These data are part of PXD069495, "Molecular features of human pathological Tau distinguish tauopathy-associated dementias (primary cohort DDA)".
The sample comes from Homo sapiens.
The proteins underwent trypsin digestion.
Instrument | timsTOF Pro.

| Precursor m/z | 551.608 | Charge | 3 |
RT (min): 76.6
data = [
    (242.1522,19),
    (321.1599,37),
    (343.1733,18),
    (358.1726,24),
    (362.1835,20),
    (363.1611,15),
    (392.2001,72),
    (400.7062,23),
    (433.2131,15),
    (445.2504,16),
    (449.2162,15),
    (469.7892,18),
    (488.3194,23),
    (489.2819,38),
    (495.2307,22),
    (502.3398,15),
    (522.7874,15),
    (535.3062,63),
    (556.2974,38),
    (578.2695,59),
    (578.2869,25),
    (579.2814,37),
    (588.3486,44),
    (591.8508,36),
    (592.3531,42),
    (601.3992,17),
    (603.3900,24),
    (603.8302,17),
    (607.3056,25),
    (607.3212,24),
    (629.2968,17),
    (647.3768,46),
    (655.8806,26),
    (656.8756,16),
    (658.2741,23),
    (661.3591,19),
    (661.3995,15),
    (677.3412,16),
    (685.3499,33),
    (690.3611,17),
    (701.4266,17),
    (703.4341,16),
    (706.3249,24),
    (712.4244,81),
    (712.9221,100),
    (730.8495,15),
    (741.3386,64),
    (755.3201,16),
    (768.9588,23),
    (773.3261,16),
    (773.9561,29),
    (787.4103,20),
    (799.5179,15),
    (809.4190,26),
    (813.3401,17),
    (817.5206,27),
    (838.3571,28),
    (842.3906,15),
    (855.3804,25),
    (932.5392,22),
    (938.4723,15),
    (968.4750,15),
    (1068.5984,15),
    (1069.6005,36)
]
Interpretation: LVDVEELNYWAC[+71.0371]K
Confidence in the match: confident
Runners-up: none
Mods: propionamide on C12
Calculated mass: 1651.7916 Da
Protein's organism: Homo sapiens
Order not fixed by the main ion series: L1-E5, C12-K13
Peak labels: 392.2001 = y_3+; 741.3386 = y_5+; 578.2695 = y_4+; 556.2974 = b_5+; 321.1599 = y_2+; 685.3499 = b_6+; 838.3571 = y_6-NH3+; 855.3804 = y_6+; 968.4750 = y_7+